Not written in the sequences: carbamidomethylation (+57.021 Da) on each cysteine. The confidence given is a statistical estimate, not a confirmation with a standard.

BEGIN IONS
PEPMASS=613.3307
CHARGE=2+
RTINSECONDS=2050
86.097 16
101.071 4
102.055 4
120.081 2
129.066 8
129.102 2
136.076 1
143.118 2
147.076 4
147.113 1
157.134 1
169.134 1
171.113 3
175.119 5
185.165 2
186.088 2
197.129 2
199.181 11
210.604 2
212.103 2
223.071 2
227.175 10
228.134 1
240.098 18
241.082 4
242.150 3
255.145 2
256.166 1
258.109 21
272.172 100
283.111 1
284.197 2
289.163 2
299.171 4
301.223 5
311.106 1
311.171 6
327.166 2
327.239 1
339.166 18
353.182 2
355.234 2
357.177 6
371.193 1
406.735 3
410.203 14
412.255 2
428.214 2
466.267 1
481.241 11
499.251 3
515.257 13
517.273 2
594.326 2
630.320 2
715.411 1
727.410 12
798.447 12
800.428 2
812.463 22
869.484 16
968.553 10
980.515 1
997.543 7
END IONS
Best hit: EQVAALVGADPR
P(correct): 0.99
Monoisotopic mass: 1224.6463 Da | Error: +0.5 ppm | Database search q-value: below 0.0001 | Protein: Cysteine desulfurase IscS (iscS, Q0KCH2) | Residues: 57-68 | Neutral mass: 1224.647 Da | Order not fixed by the main ion series: E1-Q2, L6-V7, G8-D10
Annotation:
ion	m/z
immonium L/I	86.097
immonium Q	101.071
a(1)	102.055
internal-GA	129.066
internal-VA-CO	143.118
internal-VA	171.113
y(1)	175.119
internal-QV	228.134
b(2)-H2O	240.098
b(2)-NH3	241.082
internal-VAA	242.150
y(2)-NH3	255.145
internal-AAL	256.166
b(2)	258.109
y(2)	272.172
internal-ALV	284.197
internal-QVA	299.171
b(3)-H2O	339.166
internal-VAAL	355.234
b(3)	357.177
b(4)-H2O	410.203
b(4)	428.214
b(5)-H2O	481.241
b(5)	499.251
y(5)	515.257
b(6)-H2O	594.326
y(7)	727.410
y(8)	798.447
y(9)	869.484
y(10)	968.553

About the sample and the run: This one is from Cupriavidus necator H16. Experimental condition: strain: H16 (DSM 428); genome: GCA_000009285.2; material: whole cells; setting: chemostat steady state; medium: minimal medium, ammonium limitation (fructose carbon source); dilution rate: 0.25 per hour. Protein cleavage by trypsin. Instrument: Q Exactive HF; fragmentation: HCD.